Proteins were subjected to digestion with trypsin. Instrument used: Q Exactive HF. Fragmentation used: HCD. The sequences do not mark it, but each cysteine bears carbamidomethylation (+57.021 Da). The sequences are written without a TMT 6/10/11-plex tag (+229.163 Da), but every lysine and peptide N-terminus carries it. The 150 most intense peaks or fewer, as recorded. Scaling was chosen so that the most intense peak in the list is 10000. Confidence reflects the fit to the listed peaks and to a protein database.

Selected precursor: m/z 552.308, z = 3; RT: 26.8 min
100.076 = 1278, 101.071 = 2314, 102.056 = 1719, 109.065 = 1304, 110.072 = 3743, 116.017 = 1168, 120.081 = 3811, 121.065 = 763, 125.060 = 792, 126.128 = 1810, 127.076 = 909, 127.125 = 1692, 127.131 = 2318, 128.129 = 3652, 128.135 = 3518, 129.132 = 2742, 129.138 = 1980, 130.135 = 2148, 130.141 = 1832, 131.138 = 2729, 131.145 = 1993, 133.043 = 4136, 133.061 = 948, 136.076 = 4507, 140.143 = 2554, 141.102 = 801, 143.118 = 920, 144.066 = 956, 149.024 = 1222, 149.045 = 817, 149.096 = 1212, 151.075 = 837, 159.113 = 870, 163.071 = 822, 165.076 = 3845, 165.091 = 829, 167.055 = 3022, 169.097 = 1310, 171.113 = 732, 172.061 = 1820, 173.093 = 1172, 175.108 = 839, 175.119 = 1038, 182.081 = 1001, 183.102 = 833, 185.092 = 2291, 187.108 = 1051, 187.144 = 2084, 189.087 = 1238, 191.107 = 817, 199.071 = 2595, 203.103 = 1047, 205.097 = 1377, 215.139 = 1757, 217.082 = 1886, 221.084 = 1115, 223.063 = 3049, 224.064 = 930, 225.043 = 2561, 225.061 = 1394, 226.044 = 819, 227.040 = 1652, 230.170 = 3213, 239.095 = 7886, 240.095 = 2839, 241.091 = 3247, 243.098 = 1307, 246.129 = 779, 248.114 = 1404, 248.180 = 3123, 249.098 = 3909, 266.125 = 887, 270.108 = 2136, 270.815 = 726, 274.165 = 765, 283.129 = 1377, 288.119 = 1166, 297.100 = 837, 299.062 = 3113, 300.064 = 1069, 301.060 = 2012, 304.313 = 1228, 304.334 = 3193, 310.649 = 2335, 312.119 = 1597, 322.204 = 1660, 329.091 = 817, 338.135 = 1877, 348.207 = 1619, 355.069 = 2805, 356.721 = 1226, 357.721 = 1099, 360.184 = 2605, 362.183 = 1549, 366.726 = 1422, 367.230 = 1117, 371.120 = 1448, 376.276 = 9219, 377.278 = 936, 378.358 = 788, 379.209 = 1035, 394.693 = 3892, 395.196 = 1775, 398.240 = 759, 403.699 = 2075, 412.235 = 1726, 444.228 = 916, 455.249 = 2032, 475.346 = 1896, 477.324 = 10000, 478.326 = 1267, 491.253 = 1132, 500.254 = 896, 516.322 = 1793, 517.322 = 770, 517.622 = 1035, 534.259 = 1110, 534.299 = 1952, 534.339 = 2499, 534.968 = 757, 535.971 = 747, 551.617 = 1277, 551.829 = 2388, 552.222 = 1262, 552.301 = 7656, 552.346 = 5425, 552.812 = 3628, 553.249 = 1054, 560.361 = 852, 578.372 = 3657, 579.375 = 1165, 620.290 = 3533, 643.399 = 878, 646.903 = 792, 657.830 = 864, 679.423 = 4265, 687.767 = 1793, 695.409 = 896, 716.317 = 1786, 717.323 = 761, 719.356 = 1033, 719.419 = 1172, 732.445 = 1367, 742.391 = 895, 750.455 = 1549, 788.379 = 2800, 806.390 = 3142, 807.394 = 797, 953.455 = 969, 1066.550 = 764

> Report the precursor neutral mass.
Taking the proton mass 1.00728 off the m/z and then multiplying by 3 gives 1653.902 Da.

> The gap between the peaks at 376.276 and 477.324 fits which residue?
Gap 101.048: threonine (T), residue mass 101.048.

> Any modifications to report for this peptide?
Yes, this peptide has oxidation on M2.

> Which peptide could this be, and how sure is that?
NM(ox)EVSVATTTK
Reliability: high, 99%

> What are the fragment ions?
477.32,y2
376.28,y1
679.42,y4
578.37,y3
128.13,tag reporter
620.29,b3
128.14,tag reporter
230.17,whole tag
806.39,b5
788.38,b5-H2O
129.13,tag reporter
131.14,tag reporter
127.13,tag reporter
130.14,tag reporter
131.15,tag reporter
129.14,tag reporter
130.14,tag reporter
126.13,tag reporter
102.06,Imm-E
127.13,tag reporter
750.46,y5
366.73,y5-H2O^2
732.45,y5-H2O
478.33,y2 13C
579.38,y3 13C
491.25,b2
367.23,y5-H2O^2 13C
719.36,b4
377.28,y1 13C
742.39,b5-CH4SO
560.36,y3-H2O
807.39,b5 13C

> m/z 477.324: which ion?
You are looking at y2 at m/z 477.324, which corresponds to the last 2 residues (TK), charge 1+.

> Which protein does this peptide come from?
Apolipoprotein B-100 (APOB, P04114), residues 3420 to 3430.